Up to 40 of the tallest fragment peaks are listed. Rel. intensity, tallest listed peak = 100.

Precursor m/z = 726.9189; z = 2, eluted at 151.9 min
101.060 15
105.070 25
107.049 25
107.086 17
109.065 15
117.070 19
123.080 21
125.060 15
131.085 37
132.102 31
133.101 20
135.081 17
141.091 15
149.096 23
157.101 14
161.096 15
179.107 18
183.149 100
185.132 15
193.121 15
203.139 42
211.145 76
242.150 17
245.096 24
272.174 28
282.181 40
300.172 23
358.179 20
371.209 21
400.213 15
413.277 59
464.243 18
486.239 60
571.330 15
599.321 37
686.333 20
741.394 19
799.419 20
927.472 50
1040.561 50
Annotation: 132.10 -> y(1) +L; 203.14 -> y(2) +A; 413.28 -> y(4) +PI; 300.17 -> b(2) +WL; 371.21 -> b(3) +A; 686.33 -> b(6) +APM[Oxidation]; 799.42 -> b(7) +L; 927.47 -> b(8) +Q; 1040.56 -> b(9) +I; 272.17 -> a(2); 282.18 -> int(PIA); 358.18 -> int(PM[Oxidation]L); 486.24 -> int(PM[Oxidation]LQ); 599.32 -> int(PM[Oxidation]LQI)
Top candidate: WLAAPM[Oxidation]LQIPIAL
Reliability: 95%
PTMs: oxidation on M6 | Molecular formula: C70H113N15O16S | Monoisotopic mass: 1451.8210 Da | Mass error: +1.5 ppm | Source protein: Mitochondrial inner membrane protein OXA1 (OXA1, P39952) | Observed mass: 1451.823 Da | Peptide ends: one end was not made by the enzyme | Order not fixed by the main ion series: W1-L2, A4-M6, P10-I11

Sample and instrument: Species sampled: Saccharomyces cerevisiae. For digestion, trypsin was used. The instrument was Orbitrap Exploris 480.